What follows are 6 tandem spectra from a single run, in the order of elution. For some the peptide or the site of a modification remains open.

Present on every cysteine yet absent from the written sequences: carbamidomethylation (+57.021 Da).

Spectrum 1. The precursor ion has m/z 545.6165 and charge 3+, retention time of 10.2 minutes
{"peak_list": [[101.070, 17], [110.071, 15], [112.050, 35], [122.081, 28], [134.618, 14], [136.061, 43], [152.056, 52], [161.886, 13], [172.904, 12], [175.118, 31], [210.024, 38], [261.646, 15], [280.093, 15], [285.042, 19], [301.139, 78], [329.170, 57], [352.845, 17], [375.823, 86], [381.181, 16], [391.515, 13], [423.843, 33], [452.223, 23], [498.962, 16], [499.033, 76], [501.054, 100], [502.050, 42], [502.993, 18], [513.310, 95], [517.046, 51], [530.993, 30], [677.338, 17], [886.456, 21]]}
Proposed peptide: ATAHAPQASGTQPQLR as its M+1 isotope
ID confidence: fairly high, 90%
Runners-up: none
Peak annotations:
y4: 513.310
y1: 175.118
b5: 452.223
immonium Q: 101.070
b7: 677.338
b4: 381.181
immonium H: 110.071

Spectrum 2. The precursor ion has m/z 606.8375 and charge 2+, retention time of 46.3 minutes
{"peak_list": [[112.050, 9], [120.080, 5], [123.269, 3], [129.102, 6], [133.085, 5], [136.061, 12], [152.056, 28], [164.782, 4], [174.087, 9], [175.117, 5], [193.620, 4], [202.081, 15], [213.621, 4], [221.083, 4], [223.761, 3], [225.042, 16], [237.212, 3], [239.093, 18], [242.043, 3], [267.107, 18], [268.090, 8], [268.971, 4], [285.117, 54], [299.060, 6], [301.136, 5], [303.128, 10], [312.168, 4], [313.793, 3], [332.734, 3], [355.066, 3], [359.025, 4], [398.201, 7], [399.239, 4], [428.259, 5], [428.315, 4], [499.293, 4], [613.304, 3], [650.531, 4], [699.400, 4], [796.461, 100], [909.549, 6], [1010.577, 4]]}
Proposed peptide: NSTIPSIAVGPR as its M+1 isotope
ID confidence: high, 99%
Runners-up: none
Peak annotations:
y8: 796.461
b3-H2O: 285.117
b2: 202.081
b3: 303.128
a2: 174.087
b4-H2O: 398.201
y9: 909.549
y1: 175.117
y4: 428.259
y7: 699.400
y3-NH3: 312.168
y5: 499.293

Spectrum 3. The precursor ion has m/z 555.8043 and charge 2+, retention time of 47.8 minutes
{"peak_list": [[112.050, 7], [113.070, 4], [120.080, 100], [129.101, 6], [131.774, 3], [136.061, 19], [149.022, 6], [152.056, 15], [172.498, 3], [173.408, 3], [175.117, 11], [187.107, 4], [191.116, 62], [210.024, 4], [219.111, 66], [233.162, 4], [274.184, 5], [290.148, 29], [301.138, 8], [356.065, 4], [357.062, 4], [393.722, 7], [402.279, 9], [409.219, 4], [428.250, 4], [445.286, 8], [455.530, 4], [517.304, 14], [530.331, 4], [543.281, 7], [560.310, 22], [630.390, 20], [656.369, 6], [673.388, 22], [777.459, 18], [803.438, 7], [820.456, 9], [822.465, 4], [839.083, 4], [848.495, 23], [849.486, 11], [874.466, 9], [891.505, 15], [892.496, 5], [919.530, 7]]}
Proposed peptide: EFIIGLFDR as its M+1 isotope
ID confidence: low, 50%
Runners-up: none
Peak annotations:
immonium F: 120.080
y2: 290.148
b6: 673.388
b5: 560.310
y1: 175.117
b7: 820.456

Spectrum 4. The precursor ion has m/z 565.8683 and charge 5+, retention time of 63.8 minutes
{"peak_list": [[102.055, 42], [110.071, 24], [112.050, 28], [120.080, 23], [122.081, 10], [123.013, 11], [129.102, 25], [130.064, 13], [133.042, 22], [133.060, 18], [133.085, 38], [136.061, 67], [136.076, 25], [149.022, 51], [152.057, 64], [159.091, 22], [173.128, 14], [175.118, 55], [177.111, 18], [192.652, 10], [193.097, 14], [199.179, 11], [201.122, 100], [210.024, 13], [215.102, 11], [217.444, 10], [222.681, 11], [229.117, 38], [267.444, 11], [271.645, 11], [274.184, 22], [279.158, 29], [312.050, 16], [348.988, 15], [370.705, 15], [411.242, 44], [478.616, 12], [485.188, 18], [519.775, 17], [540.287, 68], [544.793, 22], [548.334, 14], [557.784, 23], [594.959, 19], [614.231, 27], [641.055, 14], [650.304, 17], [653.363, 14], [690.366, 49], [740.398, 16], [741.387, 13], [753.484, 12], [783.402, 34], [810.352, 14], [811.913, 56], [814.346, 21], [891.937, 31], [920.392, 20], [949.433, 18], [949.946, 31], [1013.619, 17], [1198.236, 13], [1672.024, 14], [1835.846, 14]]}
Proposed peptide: VEECRGPVDCGWGRPISESLEHVR as its M+1 isotope
ID confidence: fairly high, 90%
Runners-up: none
Peak annotations:
a2: 201.122
y4: 540.287
y14^2+: 811.913
y1: 175.118
y12^2+: 690.366
y3: 411.242
immonium E: 102.055
b2: 229.117
y13^2+: 783.402
y15^2+: 891.937
immonium H: 110.071
immonium C(cam): 133.042
immonium W: 159.091
y2: 274.184
y15^3+: 594.959
y16^2+: 949.433
y6: 740.398
y6^2+: 370.705
b7-H2O: 810.352
y5: 653.363

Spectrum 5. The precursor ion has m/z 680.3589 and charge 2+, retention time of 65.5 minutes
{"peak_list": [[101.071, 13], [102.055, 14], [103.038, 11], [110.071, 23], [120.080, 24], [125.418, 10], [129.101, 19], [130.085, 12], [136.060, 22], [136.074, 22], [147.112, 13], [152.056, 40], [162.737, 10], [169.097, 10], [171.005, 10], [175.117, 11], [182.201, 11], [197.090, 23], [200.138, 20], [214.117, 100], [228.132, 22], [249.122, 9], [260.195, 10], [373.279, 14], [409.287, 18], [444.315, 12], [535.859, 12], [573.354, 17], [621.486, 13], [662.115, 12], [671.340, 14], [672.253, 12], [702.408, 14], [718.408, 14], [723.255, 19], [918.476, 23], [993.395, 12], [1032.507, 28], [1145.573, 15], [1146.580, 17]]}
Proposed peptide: VNLNSEEEALLK as its M+1 isotope
ID confidence: fairly high, 95%
Runners-up: VNLN[Deamidated]SEEEALLK (very low, 5%)
Deamidation and a 13C precursor both add about 1 Da.
Peak annotations for the leading candidate:
b2: 214.117
y9: 1032.507
b2-NH3: 197.090
y8: 918.476
y1-H2O: 129.101
y5: 573.354
y6: 702.408
p-NH3^2+: 671.340
y3: 373.279
immonium E: 102.055
y1: 147.112
y4: 444.315
y1-NH3: 130.085
y2: 260.195

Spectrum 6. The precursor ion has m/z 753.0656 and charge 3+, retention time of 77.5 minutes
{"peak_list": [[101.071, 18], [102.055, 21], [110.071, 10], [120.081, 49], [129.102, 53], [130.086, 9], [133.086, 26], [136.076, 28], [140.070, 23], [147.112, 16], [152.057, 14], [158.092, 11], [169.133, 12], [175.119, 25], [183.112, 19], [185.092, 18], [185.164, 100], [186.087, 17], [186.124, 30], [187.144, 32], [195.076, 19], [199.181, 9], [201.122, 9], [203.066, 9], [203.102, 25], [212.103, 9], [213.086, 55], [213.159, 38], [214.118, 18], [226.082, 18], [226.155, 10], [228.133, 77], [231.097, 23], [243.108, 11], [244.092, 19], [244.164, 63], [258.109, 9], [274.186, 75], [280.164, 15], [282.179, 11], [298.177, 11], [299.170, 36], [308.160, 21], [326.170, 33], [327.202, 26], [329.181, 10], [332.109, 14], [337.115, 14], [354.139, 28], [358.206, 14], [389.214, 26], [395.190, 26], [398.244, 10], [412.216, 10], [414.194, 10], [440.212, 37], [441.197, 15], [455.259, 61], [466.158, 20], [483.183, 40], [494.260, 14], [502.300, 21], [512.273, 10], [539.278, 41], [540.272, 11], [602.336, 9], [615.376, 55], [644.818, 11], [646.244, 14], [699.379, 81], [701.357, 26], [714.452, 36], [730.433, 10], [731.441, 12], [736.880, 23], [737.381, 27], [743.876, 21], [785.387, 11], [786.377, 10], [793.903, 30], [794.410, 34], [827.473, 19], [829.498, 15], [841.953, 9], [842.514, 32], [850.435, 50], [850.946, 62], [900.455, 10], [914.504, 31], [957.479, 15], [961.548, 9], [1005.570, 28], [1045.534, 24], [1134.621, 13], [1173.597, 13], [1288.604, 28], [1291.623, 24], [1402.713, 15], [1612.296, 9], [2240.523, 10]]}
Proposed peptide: ETLNVLNALDQMSKPFPNPK as its M+1 isotope
ID confidence: fairly high, 90%
Runners-up: ETLNVLN[Deamidated]ALDQMSKPFPNPK (very low, 10%)
Deamidation and a 13C precursor both add about 1 Da.
Peak annotations for the leading candidate:
y6: 699.379
y4^2+: 228.133
y2: 244.164
y4: 455.259
b2-H2O: 213.086
y1-H2O: 129.102
y15^2+: 850.435
immonium F: 120.081
b5-H2O: 539.278
b4-H2O: 440.212
internal LNA: 299.170
y14^2+ isotope: 794.410
b3-H2O: 326.170
y8: 914.504
y14^2+: 793.903
y11: 1288.604
y13^2+ isotope: 737.381
y12^2+: 701.357
internal LNV: 327.202
a2: 203.102
y9: 1045.534
y13^2+: 736.880
b2: 231.097
a1: 102.055
y7: 827.473
immonium Q: 101.071
y1: 147.112
b4-NH3: 441.197
y3: 358.206
y10: 1173.597
b5-NH3: 540.272
y14-NH3^2+: 785.387
y11^2+: 644.818
internal TLN: 329.181
internal NALD: 414.194
y2-H2O: 226.155
y1-NH3: 130.086
y5: 602.336

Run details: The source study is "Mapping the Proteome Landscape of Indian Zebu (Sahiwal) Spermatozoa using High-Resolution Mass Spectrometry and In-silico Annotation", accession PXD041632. The sample is from Bos taurus. Global proteome profiling of spermatozoa from the Indian zebu cattle breed Sahiwal, aiming at a comprehensive catalogue of sperm proteins with sub-organellar and Gene Ontology annotation. Peptides were fractionated by high pH reversed-phase chromatography and analysed in duplicate; there are no comparison groups. Sperm peptides fractionated with Pierce high pH reversed-phase kit (30 fractions); nano-LC 1200 with 50 cm C18 column, 90 min gradient; Bruker maXis qTOF, positive ESI, data-dependent acquisition, top 6 CID. Sample conditions: strain: Sahiwal; material: spermatozoa. Digestion of the proteins employed trypsin. Recorded on maXis.